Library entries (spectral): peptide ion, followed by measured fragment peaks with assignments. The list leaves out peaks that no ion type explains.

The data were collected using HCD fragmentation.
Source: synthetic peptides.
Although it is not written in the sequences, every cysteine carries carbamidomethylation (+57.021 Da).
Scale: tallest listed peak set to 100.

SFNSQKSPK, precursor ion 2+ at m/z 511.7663
-----
> 120.081 [10] [imm. F]
> 129.102 [15] [y1-H2O]
> 130.086 [3] [y1-NH3]
> 147.113 [8] [y1]
> 202.083 [2] [int(NS)]
> 207.113 [100] [a2]
> 226.155 [5] [y2-H2O]
> 235.107 [20] [b2]
> 244.165 [20] [y2]
> 257.161 [2] [int(QK)]
> 262.119 [2] [int(FN)]
> 313.186 [4] [y3-H2O]
> 330.140 [4] [int(NSQ)]
> 331.198 [19] [y3]
> 337.697 [2] [y6++]
> 344.194 [2] [int(SQK)]
> 349.150 [4] [b3]
> 385.711 [3] [y7-H2O++]
> 386.204 [5] [y7-NH3++]
> 394.717 [18] [y7++]
> 431.225 [4] [int(SQKS)]
> 436.184 [2] [b4]
> 458.234 [3] [int(NSQK)]
> 459.740 [4] [y8-NH3++]
> 468.250 [14] [y8++]
> 503.258 [13] [precursor-NH3++]
> 564.240 [3] [b5]
> 570.327 [2] [y5-NH3]
> 587.353 [5] [y5]
> 656.377 [2] [y6-H2O]
> 674.384 [24] [y6]
> 692.342 [2] [b6]
> 761.361 [2] [b7-H2O]
> 762.347 [2] [b7-NH3]
> 770.415 [4] [y7-H2O]
> 771.399 [15] [y7-NH3]
> 779.367 [10] [b7]
> 788.426 [51] [y7]
-----
P(correct): 99%

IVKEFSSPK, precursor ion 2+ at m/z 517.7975
-----
> 129.102 [27] [y1-H2O]
> 147.113 [5] [y1]
> 185.165 [53] [a2]
> 213.160 [30] [b2]
> 226.155 [3] [y2-H2O]
> 228.171 [3] [int(VK)]
> 244.165 [13] [y2]
> 331.196 [4] [y3]
> 341.256 [2] [b3]
> 403.208 [10] [y7-NH3++]
> 411.721 [95] [y7++]
> 461.256 [37] [y8++]
> 470.297 [6] [b4]
> 565.296 [14] [y5]
> 617.364 [2] [b5]
> 676.332 [2] [y6-H2O]
> 694.341 [38] [y6]
> 704.393 [2] [b6]
> 791.431 [4] [b7]
> 804.429 [2] [y7-H2O]
> 822.436 [100] [y7]
> 921.504 [11] [y8]
-----
P(correct): 99%